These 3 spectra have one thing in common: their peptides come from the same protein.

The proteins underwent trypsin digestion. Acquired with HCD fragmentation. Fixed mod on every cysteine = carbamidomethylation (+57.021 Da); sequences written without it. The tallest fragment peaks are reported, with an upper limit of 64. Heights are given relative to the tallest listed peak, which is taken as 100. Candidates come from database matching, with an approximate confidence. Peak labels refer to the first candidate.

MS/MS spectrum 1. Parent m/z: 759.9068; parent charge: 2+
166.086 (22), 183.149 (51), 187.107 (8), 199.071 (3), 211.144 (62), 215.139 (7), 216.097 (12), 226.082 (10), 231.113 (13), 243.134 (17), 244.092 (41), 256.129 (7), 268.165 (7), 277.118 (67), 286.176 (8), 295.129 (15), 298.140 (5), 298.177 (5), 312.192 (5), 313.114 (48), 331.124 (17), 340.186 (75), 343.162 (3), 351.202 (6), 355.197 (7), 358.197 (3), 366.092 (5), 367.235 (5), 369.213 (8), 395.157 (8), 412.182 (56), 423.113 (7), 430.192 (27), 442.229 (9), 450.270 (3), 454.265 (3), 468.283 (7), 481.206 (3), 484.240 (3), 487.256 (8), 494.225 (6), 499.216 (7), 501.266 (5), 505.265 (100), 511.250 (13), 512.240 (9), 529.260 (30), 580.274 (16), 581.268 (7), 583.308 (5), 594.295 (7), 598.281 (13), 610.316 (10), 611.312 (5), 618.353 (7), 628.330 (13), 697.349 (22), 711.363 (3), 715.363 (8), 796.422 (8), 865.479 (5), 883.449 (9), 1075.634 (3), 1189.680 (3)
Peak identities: y1 = 166.09 | int(LP-CO) = 183.15 | int(SV) = 187.11 | int(LP) = 211.14 | int(LE-CO) = 215.14 | a2 = 216.10 | b2-H2O = 226.08 | int(LE) = 243.13 | b2 = 244.09 | int(SVV-H2O) = 268.17 | y2-H2O = 277.12 | int(SVV) = 286.18 | y2 = 295.13 | int(SLP) = 298.18 | b3-H2O = 313.11 | b3 = 331.12 | int(PLE) = 340.19 | b4-H2O = 412.18 | b4 = 430.19 | y4-H2O = 487.26 | a5 = 501.27 | y4 = 505.27 | b5-H2O = 511.25 | b5-NH3 = 512.24 | b5 = 529.26 | b6-H2O = 610.32 | y5 = 618.35 | b6 = 628.33 | b7-H2O = 697.35 | b7 = 715.36 | b8-H2O = 796.42 | b9-H2O = 883.45
Peptide candidates:
  NESVVVSVSLPLEF (99%)

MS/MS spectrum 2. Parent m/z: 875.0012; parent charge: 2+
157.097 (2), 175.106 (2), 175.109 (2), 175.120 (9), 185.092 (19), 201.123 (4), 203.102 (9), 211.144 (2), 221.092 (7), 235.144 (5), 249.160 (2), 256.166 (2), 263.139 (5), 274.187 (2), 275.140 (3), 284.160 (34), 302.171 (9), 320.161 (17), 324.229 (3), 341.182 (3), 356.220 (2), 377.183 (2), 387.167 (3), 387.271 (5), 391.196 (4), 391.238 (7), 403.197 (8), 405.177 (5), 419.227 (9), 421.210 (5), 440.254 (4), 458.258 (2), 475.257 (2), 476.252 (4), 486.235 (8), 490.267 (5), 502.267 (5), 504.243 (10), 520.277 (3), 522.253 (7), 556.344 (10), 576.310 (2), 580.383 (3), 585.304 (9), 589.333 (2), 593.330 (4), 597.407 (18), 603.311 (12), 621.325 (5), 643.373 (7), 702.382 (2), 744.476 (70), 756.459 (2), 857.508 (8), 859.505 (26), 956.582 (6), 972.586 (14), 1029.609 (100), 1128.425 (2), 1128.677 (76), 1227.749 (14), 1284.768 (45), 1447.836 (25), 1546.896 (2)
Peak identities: int(GV) = 157.10 | a2 = 175.11 | y1 = 175.12 | b2-H2O = 185.09 | int(TV) = 201.12 | b2 = 203.10 | int(PI) = 211.14 | int(YG) = 221.09 | int(VY-CO) = 235.14 | int(GVV) = 256.17 | int(VY) = 263.14 | y2 = 274.19 | b3-H2O = 284.16 | b3 = 302.17 | int(VYG) = 320.16 | int(PIL) = 324.23 | y3 = 387.27 | int(VYGV) = 419.23 | int(TVYG) = 421.21 | b5-H2O = 504.24 | b5 = 522.25 | y5-NH3 = 580.38 | a6 = 593.33 | y5 = 597.41 | b6-H2O = 603.31 | b6 = 621.33 | b7-H2O = 702.38 | y6 = 744.48 | y7 = 859.51 | y8 = 972.59 | y9 = 1029.61 | y10 = 1128.68 | y11 = 1227.75 | y12 = 1284.77 | y13 = 1447.84 | y14 = 1546.90
Peptide candidates:
  TTVYGVVGLDFPILVR (99%)

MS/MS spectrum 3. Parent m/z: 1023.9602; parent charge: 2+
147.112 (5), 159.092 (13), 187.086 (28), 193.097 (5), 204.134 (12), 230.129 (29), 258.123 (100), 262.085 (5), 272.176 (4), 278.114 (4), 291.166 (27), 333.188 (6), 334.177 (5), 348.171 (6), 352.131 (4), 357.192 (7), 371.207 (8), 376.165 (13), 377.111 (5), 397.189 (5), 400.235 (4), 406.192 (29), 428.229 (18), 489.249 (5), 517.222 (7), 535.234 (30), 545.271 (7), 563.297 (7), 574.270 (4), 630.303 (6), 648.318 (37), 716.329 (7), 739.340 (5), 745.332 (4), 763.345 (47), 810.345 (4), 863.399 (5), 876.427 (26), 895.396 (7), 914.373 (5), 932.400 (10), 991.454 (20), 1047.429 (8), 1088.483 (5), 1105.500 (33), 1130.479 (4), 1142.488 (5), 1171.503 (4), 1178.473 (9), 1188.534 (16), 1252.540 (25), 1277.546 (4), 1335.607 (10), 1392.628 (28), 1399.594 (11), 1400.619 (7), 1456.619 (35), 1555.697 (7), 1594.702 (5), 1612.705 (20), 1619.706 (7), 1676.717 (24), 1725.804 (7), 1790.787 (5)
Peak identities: y1 = 147.11 | immonium W = 159.09 | y2 = 204.13 | a2 = 230.13 | b2 = 258.12 | int(M(ox)N) = 262.09 | int(GYG) = 278.11 | y3 = 291.17 | int(LGY) = 334.18 | int(GFM(ox)) = 352.13 | int(WLG) = 357.19 | b3 = 371.21 | int(M(ox)ND) = 377.11 | a4 = 400.24 | y4 = 406.19 | b4 = 428.23 | y5-H2O = 517.22 | y5 = 535.23 | b6-H2O = 630.30 | b6 = 648.32 | y7-H2O = 745.33 | y7 = 763.35 | y14 2+ = 810.35 | y16-CH4SO 2+ = 863.40 | y8 = 876.43 | y16 2+ = 895.40 | y9 = 991.45 | y10-NH3 = 1088.48 | y10 = 1105.50 | y11-CH4SO = 1188.53 | y11 = 1252.54 | y12-CH4SO = 1335.61 | y13-CH4SO = 1392.63 | b12 = 1399.59 | y13 = 1456.62 | y14-CH4SO = 1555.70 | y15-CH4SO = 1612.71 | y15 = 1676.72 | y16-CH4SO = 1725.80
Peptide candidates:
  AWLGYGFM(ox)NDIDLEDSGK (99%)

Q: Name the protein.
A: Uncharacterized protein (Bd2754, Q6MJM0, Bdellovibrio bacteriovorus).

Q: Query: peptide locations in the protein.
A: TTVYGVVGLDFPILVR (86-101), AWLGYGFMNDIDLEDSGK (102-119), NESVVVSVSLPLEF (160-173).

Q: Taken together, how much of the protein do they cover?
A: Covered: 48 of 173 residues = 28%.